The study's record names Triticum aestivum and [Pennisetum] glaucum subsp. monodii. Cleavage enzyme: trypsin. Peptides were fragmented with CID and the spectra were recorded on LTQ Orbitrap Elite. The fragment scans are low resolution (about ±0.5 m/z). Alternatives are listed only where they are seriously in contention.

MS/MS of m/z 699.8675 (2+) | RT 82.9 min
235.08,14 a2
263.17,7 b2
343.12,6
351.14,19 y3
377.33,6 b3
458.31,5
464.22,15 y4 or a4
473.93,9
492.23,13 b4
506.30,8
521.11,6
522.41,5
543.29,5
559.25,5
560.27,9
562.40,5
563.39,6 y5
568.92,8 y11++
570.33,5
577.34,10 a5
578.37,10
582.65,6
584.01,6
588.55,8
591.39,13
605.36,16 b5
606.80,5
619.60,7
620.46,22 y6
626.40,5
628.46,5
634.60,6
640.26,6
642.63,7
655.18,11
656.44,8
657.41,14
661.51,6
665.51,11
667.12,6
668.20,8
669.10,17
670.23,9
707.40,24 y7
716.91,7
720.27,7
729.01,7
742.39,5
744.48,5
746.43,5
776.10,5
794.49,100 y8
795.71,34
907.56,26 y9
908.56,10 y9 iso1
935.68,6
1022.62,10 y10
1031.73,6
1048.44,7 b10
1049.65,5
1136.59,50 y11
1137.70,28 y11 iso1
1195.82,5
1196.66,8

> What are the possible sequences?
YVNDLSSGVIFGK (very high, 99%)

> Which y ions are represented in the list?
y3, y5, y6, y7, y8, y9, y10 and y11.

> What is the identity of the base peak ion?
The peak at m/z 794.49 is assigned to y8, which represents the last 8 residues (SSGVIFGK), charge 1+.

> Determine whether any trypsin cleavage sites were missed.
Missed cleavages: none.

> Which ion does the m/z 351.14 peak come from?
m/z 351.14 is assigned as y3, that is, the last 3 residues (FGK), charge 1+.